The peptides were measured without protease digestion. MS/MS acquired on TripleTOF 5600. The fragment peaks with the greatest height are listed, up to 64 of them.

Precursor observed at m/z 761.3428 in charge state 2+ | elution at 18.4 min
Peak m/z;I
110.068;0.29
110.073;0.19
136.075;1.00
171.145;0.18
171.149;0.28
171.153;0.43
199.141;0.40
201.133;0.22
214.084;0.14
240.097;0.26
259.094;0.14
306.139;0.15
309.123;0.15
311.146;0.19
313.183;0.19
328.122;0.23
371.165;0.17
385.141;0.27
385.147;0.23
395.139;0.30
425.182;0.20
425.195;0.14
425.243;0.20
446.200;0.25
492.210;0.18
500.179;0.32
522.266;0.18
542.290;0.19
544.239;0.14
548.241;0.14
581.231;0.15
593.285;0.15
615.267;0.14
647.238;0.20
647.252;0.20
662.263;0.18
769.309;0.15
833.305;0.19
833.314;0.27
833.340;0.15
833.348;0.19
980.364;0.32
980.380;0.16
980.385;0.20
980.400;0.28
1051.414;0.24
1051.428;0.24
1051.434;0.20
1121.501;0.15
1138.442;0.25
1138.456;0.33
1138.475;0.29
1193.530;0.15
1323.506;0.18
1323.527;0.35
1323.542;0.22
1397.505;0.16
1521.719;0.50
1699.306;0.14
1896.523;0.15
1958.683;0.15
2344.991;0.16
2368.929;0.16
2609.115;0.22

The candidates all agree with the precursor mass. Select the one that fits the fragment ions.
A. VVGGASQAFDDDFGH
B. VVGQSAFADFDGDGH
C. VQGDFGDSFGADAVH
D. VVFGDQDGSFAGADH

B

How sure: 0.99
Peak assignments:
328.122,y3
385.147,y4
500.179,y5
647.238,y6
833.305,y8
980.380,y9
1051.414,y10
1138.442,y11
1323.527,y13
662.263,y13 2+
199.141,b2
542.290,b6
171.149,a2
306.139,internal-SAF
110.073,immonium H